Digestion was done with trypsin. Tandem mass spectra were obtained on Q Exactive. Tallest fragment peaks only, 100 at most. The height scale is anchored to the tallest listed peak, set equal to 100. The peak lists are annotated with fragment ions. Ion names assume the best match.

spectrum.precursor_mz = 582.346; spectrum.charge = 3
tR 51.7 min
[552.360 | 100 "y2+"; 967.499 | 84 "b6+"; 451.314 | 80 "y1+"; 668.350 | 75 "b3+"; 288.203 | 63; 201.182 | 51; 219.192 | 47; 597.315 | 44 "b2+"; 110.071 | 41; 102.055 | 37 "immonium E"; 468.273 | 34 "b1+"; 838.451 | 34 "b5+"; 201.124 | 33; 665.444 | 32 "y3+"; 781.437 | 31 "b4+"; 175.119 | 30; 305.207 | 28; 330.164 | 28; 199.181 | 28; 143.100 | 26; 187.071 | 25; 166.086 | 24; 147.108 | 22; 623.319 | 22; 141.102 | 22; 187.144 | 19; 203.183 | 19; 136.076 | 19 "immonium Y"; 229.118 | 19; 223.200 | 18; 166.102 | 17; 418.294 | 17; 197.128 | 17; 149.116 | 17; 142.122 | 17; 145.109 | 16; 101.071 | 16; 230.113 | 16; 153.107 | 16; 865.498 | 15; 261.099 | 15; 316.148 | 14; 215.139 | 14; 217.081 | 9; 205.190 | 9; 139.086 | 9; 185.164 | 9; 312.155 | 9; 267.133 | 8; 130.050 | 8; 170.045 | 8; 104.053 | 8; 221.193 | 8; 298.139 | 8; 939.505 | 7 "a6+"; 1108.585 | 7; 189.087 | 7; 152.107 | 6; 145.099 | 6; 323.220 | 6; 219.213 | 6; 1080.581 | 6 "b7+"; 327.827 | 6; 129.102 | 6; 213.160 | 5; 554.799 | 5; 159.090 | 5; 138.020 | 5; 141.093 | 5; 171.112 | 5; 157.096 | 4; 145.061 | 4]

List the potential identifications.
[iTRAQ8plex]-YEALGEIITK[iTRAQ8plex]
Confidence: 0.99
Also possible: n/a

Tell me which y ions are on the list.
y1, y2 and y3.

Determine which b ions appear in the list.
b1, b2, b3, b4, b5, b6 and b7.

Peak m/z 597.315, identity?
m/z 597.315, ion b2+, the first 2 residues (YE), charge 1+.